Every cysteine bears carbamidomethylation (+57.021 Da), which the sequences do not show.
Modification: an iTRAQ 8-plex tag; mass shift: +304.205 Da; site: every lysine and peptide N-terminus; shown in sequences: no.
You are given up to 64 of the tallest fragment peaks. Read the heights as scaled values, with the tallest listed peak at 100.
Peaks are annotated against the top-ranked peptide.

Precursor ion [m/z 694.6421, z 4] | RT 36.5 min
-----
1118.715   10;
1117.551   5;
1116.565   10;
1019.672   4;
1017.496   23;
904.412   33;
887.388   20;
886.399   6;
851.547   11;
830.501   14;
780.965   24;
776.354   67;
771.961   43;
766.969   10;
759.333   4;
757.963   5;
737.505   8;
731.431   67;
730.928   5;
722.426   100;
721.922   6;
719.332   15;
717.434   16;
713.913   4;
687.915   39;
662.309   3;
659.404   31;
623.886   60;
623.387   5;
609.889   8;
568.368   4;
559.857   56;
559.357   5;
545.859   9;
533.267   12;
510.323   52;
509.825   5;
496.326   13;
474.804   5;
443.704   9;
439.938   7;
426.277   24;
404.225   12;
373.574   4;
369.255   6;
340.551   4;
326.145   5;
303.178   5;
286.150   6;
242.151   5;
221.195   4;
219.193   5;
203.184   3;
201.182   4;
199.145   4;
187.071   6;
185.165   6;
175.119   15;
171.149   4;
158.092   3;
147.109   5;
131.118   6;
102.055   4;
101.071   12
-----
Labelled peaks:
175.119 y1 +R
303.178 y2 +Q
404.225 y3 +T
533.267 y4 +E
662.309 y5 +E
719.332 y6 +G
776.354 y7 +G
904.412 y8 +Q
1017.496 y9 +L
1116.565 y10 +V
737.505 b1 +K
369.255 b1++
851.547 b2 +N
426.277 b2++
474.804 b3++ +P
510.323 b4++ +A
1118.715 b5 +V
559.857 b5++
623.886 b6++ +Q
659.404 b7++ +A
687.915 b8++ +G
731.431 b9++ +S
780.965 b10++ +V
830.501 b11++ +V
158.092 y1-NH3
286.150 y2-NH3
759.333 y7-NH3
886.399 y8-H2O
887.388 y8-NH3
443.704 y8-H2O++
722.426 b9-H2O++
771.961 b10-H2O++
171.149 int VV-CO
187.071 int GE
199.145 int VV
242.151 int LQ
101.071 immonium Q
102.055 immonium E
Peptide candidates:
- KNPAVQAGSVVVLQGGEETQR	confident
Formula: C105[13C]14H203N35[15N]2O38; Monoisotopic mass: 2774.5500 Da; Precursor mass error: -3.9 ppm; Explained intensity: 84%; Backbone bonds with an ion: 20 of 20; Source protein: Xaa-Pro dipeptidase (PEPD, A0A452ES46); Residues whose order the peaks leave open: none

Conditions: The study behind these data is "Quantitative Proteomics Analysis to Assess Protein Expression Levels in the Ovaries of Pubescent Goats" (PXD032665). Sample organism: Capra hircus. Recorded for this sample: strain: Anhui white goat; material: ovary; itraq mix: prepubertal and pubertal ovaries. Protease for the digest: trypsin. Measurements were performed with Q Exactive HF as the instrument.